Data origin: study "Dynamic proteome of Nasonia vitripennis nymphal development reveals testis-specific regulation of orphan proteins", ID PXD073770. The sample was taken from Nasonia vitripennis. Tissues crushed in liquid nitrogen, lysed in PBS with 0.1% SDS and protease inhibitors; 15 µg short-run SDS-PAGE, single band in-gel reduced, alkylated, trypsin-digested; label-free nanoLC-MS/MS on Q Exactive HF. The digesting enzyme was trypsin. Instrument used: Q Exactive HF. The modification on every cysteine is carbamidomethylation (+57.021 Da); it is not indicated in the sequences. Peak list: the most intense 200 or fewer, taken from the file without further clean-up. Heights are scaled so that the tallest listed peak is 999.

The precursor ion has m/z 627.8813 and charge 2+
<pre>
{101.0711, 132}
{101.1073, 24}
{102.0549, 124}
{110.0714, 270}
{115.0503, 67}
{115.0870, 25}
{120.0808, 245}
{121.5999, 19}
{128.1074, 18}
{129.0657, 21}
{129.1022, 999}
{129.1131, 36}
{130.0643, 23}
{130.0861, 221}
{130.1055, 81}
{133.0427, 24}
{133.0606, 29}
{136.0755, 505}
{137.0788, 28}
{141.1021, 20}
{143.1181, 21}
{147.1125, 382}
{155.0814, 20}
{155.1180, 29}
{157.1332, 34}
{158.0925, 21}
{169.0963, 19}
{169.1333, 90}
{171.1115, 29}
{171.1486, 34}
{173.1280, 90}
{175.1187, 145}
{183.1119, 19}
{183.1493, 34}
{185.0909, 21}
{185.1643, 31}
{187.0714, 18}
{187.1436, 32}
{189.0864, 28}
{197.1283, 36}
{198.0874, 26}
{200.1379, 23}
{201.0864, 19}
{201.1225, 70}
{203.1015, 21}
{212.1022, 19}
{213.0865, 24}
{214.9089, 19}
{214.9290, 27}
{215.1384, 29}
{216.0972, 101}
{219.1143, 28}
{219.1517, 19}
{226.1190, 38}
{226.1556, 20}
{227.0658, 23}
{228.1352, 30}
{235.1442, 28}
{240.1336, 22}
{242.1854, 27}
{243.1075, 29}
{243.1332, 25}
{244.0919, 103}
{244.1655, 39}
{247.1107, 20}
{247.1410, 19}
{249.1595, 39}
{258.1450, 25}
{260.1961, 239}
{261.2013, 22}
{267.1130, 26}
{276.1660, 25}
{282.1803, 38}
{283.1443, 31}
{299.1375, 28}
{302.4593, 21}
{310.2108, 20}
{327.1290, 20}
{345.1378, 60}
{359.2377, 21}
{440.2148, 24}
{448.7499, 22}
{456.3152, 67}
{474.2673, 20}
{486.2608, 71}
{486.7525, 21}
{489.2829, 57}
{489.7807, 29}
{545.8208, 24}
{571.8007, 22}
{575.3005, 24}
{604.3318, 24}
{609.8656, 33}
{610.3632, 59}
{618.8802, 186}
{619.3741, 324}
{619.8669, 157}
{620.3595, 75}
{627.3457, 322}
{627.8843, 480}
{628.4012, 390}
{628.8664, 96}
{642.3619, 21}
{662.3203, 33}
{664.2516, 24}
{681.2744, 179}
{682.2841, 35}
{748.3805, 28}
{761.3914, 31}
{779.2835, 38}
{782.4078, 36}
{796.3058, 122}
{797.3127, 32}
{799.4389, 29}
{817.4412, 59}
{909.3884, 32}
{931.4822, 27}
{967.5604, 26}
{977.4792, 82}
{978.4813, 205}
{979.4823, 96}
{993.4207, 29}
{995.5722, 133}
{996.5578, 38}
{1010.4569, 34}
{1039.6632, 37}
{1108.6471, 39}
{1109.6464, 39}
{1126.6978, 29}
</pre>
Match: QSSLNRLPVLK [almost certain]
PTMs: none
Elemental formula: C55H99N17O16
Explained intensity: 31%
Bonds covered: 6 of 10
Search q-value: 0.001
Protein: Methionine--tRNA ligase, cytoplasmic (100118578, A0A7M7LKN2)
Neutral mass: 1253.748 Da
Order taken from the database: S3-L7
Identified fragments: 147.1125 = y1, 260.1961 = y2, 456.3152 = y4, 1039.6632 = y9, 1126.6978 = y10, 216.0972 = b2, 799.4389 = b7, 448.7499 = b8²⁺, 995.5722 = b9, 1108.6471 = b10, 129.1022 = y1-H2O, 130.0861 = y1-NH3, 242.1854 = y2-H2O, 198.0874 = b2-H2O, 782.4078 = b7-NH3, 489.2829 = b9-H2O²⁺, 545.8208 = b10-H2O²⁺, 101.0711 = a1, 967.5604 = a9, 618.8802 = prec-H2O²⁺, 310.2108 = int. LPV, 101.1073 = imm. K, 129.1131 = imm. R, 261.2013 = y2 iso1, 489.7807 = b9-H2O²⁺ iso1, 1109.6464 = b10 iso1